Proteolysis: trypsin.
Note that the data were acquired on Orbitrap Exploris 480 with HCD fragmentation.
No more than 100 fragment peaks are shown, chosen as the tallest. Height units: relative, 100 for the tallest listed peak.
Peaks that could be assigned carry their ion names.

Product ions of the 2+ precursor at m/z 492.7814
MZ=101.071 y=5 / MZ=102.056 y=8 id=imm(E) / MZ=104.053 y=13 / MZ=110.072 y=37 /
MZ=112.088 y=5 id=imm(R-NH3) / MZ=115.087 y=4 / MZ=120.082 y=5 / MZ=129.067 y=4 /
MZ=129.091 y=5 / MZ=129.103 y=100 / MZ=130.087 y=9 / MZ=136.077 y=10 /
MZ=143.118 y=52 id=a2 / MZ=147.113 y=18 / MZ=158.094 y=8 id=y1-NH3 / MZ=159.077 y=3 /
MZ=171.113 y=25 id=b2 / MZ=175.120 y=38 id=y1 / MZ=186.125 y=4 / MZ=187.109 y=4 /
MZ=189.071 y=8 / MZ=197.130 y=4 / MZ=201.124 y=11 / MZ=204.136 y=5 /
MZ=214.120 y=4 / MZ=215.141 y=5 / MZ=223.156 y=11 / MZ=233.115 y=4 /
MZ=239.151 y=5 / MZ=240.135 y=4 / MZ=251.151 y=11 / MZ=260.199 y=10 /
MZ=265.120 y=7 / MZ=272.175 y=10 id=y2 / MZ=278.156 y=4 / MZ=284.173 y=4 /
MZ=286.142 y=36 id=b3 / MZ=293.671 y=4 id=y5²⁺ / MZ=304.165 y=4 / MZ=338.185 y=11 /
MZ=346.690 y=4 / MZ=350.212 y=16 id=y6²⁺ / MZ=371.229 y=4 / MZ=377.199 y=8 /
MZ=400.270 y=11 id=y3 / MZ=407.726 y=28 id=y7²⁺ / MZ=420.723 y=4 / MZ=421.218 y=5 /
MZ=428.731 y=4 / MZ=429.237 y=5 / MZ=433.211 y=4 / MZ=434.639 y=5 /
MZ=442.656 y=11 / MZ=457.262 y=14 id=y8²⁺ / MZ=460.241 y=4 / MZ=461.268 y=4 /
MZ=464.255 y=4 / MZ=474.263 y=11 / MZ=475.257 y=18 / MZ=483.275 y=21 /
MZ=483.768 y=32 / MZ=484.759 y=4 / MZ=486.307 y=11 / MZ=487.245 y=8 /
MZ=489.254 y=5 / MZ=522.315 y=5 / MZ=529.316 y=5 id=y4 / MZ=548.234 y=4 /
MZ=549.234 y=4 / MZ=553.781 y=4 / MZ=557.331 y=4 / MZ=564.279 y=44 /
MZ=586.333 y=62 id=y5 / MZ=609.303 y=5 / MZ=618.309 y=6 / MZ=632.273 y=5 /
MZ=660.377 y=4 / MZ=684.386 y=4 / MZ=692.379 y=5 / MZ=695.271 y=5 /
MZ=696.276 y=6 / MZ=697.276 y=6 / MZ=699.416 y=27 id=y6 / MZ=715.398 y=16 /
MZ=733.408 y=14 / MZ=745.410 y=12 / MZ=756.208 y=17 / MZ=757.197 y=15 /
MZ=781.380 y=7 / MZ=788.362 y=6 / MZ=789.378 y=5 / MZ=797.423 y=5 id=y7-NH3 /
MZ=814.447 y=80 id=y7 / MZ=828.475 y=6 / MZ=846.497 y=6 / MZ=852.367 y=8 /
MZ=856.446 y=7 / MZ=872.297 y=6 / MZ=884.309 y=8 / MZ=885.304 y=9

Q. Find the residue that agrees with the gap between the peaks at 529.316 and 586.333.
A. Observed difference: 57.017. Matching residue: glycine (G). Residue mass: 57.021.

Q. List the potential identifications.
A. AVDLGEKPR 99%

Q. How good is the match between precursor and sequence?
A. The calculated m/z equals 492.7773; accordingly, the error equals +8.4 ppm.

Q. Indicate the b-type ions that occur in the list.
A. b2 and b3.

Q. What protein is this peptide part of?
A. HDIG domain protein (DVU_1882, Q72AV8, Nitratidesulfovibrio vulgaris), residues 583 to 591.